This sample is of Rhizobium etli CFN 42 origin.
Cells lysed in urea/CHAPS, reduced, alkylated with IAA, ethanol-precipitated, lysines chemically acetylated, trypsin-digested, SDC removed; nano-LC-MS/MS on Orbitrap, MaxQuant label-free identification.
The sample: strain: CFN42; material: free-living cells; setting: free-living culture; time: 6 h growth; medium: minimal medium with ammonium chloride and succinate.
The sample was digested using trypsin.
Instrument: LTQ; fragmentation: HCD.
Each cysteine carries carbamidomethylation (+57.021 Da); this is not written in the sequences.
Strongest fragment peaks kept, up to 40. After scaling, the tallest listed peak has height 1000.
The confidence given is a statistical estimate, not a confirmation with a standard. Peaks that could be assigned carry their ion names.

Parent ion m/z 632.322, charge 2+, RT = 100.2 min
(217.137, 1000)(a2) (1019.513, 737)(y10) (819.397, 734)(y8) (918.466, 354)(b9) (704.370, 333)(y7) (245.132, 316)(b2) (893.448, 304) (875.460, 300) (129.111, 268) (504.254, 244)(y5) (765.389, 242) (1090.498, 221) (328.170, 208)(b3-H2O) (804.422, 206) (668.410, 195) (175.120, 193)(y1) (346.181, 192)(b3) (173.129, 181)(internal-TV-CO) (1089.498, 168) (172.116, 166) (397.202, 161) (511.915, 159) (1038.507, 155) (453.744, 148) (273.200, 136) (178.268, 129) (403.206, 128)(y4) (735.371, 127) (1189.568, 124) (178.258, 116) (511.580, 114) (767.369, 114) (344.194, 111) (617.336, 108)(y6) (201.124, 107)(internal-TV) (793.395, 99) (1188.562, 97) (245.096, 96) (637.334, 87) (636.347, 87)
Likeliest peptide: MLTVDSITGGNR, 99%
Formula: C51H90N16O19S; Calculated monoisotopic mass: 1262.6289 Da; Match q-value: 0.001; Neutral mass: 1262.629 Da; Residues the ladder does not order: M1-L2, G10-N11